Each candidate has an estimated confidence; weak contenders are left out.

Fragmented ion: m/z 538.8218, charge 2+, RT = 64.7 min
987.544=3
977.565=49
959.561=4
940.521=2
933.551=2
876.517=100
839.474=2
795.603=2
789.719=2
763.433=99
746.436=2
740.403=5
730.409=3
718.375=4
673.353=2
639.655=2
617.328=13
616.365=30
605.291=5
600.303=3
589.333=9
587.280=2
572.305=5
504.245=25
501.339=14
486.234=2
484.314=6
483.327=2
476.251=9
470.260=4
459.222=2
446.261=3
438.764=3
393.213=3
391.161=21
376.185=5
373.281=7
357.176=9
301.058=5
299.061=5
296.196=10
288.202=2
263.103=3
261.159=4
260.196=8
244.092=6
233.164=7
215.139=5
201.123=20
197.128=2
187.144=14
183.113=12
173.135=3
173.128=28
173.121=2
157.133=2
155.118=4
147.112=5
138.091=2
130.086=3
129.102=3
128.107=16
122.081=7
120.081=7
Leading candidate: VTLFDQIIK - 0.99
Modified residues: none | Calculated mass: 1075.6277 Da | Error: +1.2 ppm | Explained intensity: 79% | Backbone bonds with an ion: 8 of 8 | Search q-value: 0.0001 | From protein: HTH-type transcriptional regulator SarS (sarS, Q7A2Y8) | Location: 108-116 | Neutral mass: 1075.629 Da | Order taken from the database: none
Peak assignments: 147.112 = y1, 260.196 = y2, 373.281 = y3, 501.339 = y4, 616.365 = y5, 763.433 = y6, 876.517 = y7, 438.764 = y7^2, 977.565 = y8, 201.123 = b2, 129.102 = y1-18, 130.086 = y1-17, 483.327 = y4-18, 484.314 = y4-17, 959.561 = y8-18, 183.113 = b2-18, 296.196 = b3-18, 173.128 = a2, 187.144 = int(TL-28), 197.128 = int(TL-18), 215.139 = int(TL), 233.164 = int(LF-28), 244.092 = int(DQ), 261.159 = int(LF), 263.103 = int(FD), 357.176 = int(DQI), 376.185 = int(LFD), 391.161 = int(FDQ), 470.260 = int(DQII), 504.245 = int(LFDQ), 120.081 = imm(F)

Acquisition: The sample originates from Staphylococcus aureus. Recorded for this sample: extract: insoluble protein fraction, trypsin digest. The sample was digested using trypsin. Spectra from Q Exactive.